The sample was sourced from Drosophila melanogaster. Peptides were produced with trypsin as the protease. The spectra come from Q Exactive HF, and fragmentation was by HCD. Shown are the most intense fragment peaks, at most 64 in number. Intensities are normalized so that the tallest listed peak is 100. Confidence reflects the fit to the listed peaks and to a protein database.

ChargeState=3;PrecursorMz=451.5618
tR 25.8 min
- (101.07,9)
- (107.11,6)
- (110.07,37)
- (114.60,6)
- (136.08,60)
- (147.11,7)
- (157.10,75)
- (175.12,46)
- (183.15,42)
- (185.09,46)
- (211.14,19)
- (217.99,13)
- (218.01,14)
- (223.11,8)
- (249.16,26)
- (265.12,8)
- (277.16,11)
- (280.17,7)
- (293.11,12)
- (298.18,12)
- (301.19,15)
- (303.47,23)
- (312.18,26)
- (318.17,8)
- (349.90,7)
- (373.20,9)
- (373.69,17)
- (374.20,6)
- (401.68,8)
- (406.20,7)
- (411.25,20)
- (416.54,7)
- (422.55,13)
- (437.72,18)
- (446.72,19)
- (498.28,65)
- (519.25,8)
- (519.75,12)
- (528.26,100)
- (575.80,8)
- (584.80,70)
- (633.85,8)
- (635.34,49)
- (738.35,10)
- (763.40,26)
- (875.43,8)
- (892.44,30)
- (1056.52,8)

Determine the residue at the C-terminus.
That is arginine (R).

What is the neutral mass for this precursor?
The neutral mass is 1351.664 Da, from (m/z − 1.00728) × 3.

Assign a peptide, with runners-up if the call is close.
SPLYEQHSVHR
Match confidence: confident, 99%

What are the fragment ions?
175.12 y1 +R, 312.18 y2 +H, 411.25 y3 +V, 498.28 y4 +S, 635.34 y5 +H, 318.17 y5++, 763.40 y6 +Q, 892.44 y7 +E, 446.72 y7++, 528.26 y8++ +Y, 584.80 y9++ +L, 422.55 y10+++ +P, 185.09 b2 +SP, 298.18 b3 +L, 373.69 y6-NH3++, 437.72 y7-H2O++, 519.25 y8-H2O++, 519.75 y8-NH3++, 575.80 y9-H2O++, 280.17 b3-H2O, 157.10 a2, 183.15 internal PL-CO, 211.14 internal PL, 249.16 internal LY-CO, 265.12 internal YE-CO, 277.16 internal LY, 293.11 internal YE, 406.20 internal LYE, 101.07 immonium Q, 110.07 immonium H, 136.08 immonium Y